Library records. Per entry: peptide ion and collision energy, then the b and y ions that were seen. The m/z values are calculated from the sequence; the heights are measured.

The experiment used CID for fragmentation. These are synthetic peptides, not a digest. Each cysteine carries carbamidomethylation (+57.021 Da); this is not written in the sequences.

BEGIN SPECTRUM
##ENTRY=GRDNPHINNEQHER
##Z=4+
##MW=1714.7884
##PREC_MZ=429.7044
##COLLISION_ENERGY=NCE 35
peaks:
175.119 (12) (y1)
190.431 (2) (y4³⁺)
214.130 (1) (b2)
221.114 (23) (y3²⁺)
222.104 (2) (b4²⁺)
226.442 (3) (b6³⁺)
270.630 (2) (b5²⁺)
285.143 (17) (y4²⁺)
304.162 (20) (y2)
329.157 (23) (b3)
339.159 (47) (b6²⁺)
347.169 (3) (y8³⁺)
349.664 (7) (y5²⁺)
383.179 (3) (b10³⁺)
392.855 (34) (y9³⁺)
395.701 (14) (b7²⁺)
406.686 (8) (y6²⁺)
425.866 (18) (b11³⁺)
441.220 (48) (y3)
443.200 (27) (b4)
452.723 (13) (b8²⁺)
463.707 (47) (y7²⁺)
471.552 (2) (b12³⁺)
501.563 (11) (y12³⁺)
509.744 (58) (b9²⁺)
514.566 (13) (b13³⁺)
520.249 (85) (y8²⁺)
540.253 (6) (b5)
553.596 (2) (y13³⁺)
569.279 (18) (y4)
574.266 (100) (b10²⁺)
588.779 (17) (y9²⁺)
638.295 (23) (b11²⁺)
677.311 (9) (b6)
698.322 (1) (y5)
790.395 (6) (b7)
926.407 (2) (y7)
END SPECTRUM

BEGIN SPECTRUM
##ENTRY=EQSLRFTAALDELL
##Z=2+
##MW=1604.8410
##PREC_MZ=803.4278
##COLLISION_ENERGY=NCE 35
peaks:
245.186 (10) (y2)
345.140 (7) (b3)
374.229 (3) (y3)
431.725 (7) (b7²⁺)
458.225 (3) (b4)
489.255 (17) (y4)
502.762 (20) (b9²⁺)
559.304 (17) (b10²⁺)
574.819 (13) (y10²⁺)
602.340 (27) (y5)
614.326 (17) (b5)
616.817 (23) (b11²⁺)
631.361 (20) (y11²⁺)
673.377 (40) (y6)
681.338 (100) (b12²⁺)
737.880 (97) (b13²⁺)
738.906 (57) (y13²⁺)
744.414 (97) (y7)
761.394 (23) (b6)
845.461 (17) (y8)
862.442 (20) (b7)
933.479 (30) (b8)
992.530 (7) (y9)
1004.516 (40) (b9)
1117.600 (57) (b10)
1148.631 (7) (y10)
1232.627 (13) (b11)
1348.747 (7) (y12)
1361.670 (13) (b12)
END SPECTRUM

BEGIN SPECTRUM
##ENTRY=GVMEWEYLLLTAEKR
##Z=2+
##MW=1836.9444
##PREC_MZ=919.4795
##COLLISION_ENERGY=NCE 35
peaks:
288.138 (2) (b3)
303.214 (19) (y2)
417.180 (4) (b4)
432.257 (9) (y3)
472.300 (2) (y8²⁺)
503.294 (24) (y4)
553.832 (2) (y9²⁺)
603.260 (12) (b5)
604.341 (71) (y5)
711.393 (25) (y11²⁺)
717.425 (92) (y6)
732.302 (11) (b6)
775.914 (35) (y12²⁺)
830.509 (100) (y7)
832.424 (13) (b14²⁺)
841.435 (58) (y13²⁺)
890.969 (18) (y14²⁺)
895.365 (16) (b7)
943.594 (57) (y8)
1008.450 (26) (b8)
1106.657 (92) (y9)
1121.534 (30) (b9)
1234.618 (18) (b10)
1235.699 (81) (y10)
1335.665 (8) (b11)
1421.779 (39) (y11)
1535.745 (3) (b13)
1550.821 (10) (y12)
1663.840 (3) (b14)
1681.862 (4) (y13)
END SPECTRUM

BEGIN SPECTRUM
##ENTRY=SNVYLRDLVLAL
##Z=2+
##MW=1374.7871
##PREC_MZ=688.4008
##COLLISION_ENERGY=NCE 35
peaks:
203.139 (2) (y2)
316.223 (7) (y3)
415.292 (3) (y4)
530.793 (10) (b9²⁺)
538.329 (3) (y9²⁺)
577.298 (1) (b5)
587.335 (26) (b10²⁺)
587.863 (17) (y10²⁺)
622.854 (100) (b11²⁺)
643.403 (1) (y6)
644.885 (1) (y11²⁺)
733.399 (3) (b6)
799.504 (3) (y7)
912.588 (2) (y8)
961.510 (9) (b8)
1060.579 (34) (b9)
1075.651 (3) (y9)
1173.663 (16) (b10)
1174.719 (10) (y10)
1244.700 (2) (b11)
END SPECTRUM

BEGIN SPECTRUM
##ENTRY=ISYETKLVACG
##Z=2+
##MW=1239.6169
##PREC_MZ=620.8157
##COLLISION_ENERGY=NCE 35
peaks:
201.123 (7) (b2)
236.070 (25) (y2)
307.107 (47) (y3)
364.187 (2) (b3)
406.175 (8) (y4)
418.232 (1) (b7²⁺)
439.226 (1) (y8²⁺)
467.766 (2) (b8²⁺)
493.229 (12) (b4)
503.284 (5) (b9²⁺)
519.260 (12) (y5)
520.758 (24) (y9²⁺)
564.274 (8) (y10²⁺)
583.300 (72) (b10²⁺)
594.277 (11) (b5)
647.354 (12) (y6)
722.372 (6) (b6)
748.402 (24) (y7)
835.456 (12) (b7)
877.445 (15) (y8)
934.524 (100) (b8)
1005.562 (43) (b9)
1040.508 (24) (y9)
1127.540 (7) (y10)
END SPECTRUM